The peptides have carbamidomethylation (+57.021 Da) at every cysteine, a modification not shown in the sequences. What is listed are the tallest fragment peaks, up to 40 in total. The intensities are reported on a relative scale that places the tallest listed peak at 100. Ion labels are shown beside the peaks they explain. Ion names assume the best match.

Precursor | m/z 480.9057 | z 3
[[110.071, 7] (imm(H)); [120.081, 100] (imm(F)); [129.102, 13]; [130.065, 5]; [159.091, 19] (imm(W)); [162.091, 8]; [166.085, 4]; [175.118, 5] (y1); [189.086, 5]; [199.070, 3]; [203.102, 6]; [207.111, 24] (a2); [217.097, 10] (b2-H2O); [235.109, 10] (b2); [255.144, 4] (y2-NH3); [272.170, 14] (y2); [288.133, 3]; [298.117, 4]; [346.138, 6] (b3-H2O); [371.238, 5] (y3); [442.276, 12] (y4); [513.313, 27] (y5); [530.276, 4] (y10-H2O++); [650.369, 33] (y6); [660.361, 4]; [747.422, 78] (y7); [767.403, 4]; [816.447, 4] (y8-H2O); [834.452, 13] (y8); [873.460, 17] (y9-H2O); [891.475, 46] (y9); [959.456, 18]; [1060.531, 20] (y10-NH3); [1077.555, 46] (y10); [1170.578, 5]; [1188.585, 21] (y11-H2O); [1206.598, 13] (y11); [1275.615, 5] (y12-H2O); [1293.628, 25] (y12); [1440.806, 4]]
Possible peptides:
1. FSEWGSPHAAVPR: high, 99%
Mods: none
Chemical formula: C66H93N19O18
Calculated monoisotopic mass: 1439.6946 Da
Share of listed intensity explained: 87%
Source protein: Pancreatic polypeptide prohormone (PPY, P01298)
Protein positions: 76-88
Protein's organism: Homo sapiens
Residues the ladder does not order: none

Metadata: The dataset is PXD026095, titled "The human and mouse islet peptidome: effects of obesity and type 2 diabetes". The study covers Homo sapiens and Mus musculus. Note that the peptides were measured with no protease digestion. The instrument used was Q Exactive.